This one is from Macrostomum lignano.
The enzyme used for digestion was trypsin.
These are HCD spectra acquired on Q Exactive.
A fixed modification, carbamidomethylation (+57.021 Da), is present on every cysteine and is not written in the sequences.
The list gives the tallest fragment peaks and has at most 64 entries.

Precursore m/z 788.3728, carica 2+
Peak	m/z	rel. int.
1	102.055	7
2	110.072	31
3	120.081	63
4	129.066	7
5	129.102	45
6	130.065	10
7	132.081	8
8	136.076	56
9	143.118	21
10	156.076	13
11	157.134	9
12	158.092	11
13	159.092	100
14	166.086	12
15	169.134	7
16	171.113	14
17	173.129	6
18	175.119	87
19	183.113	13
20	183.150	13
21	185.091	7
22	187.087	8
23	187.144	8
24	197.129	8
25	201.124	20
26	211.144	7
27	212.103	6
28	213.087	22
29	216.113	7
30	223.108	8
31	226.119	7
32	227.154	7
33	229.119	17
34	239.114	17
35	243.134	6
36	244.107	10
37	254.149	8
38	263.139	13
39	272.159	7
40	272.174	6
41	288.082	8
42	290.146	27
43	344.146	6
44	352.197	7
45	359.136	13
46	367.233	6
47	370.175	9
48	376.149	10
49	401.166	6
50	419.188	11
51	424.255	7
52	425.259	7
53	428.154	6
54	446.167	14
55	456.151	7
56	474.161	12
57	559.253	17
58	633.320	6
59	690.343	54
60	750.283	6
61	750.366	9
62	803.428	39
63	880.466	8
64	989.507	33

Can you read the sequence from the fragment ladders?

With m/z 788.3728 and charge 2+, the precursor has a neutral mass of 1574.731 Da.

y series, C-terminal end first, starting from the mass of water plus a proton (19.018):
y1 175.119: +156.101 = R
y2 290.146: +115.027 = D
y3 419.188: +129.042 = E
y5 633.320: +214.132 = tentatively L/I + T, order unknown
y6 690.343: +57.023 = G
y7 803.428: +113.085 = L/I
y8 989.507: +186.079 = W
Taking the last y ion from MH+ leaves 586.23 = residues left unassigned

b ladder (N-terminus first), start = proton (1.007):
b2 229.119: +228.112 = tentatively D + L/I, or E + V, or M + P, order unknown
b3 344.146: +115.027 = D
b4 401.166: +57.020 = G

Across the two ladders, b 401.166 to the complement of y 989.507: 186.07 = W

Putting the steps together: [228.112]DGWWLG[214.132]EDR. This is not a full sequence. L is written for L/I.

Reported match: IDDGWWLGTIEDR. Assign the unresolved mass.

The gap of 228.112 is ID, calculated 228.111.
The gap of 214.132 is TI, calculated 214.132.
Calculated mass 1574.737 Da; observed 1574.731 Da.

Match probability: 99%
Interpreted peaks:
* 175.12 = y1
* 290.15 = y2
* 419.19 = y3
* 633.32 = y5
* 690.34 = y6
* 803.43 = y7
* 989.51 = y8
* 229.12 = b2
* 344.15 = b3
* 401.17 = b4
* 158.09 = y1-NH3
* 201.12 = a2
* 254.15 = int(LGT-H2O)
* 272.16 = int(LGT)
* 288.08 = int(DDG)
* 359.14 = int(DGW)
* 474.16 = int(DDGW)
* 102.06 = imm E
* 159.09 = imm W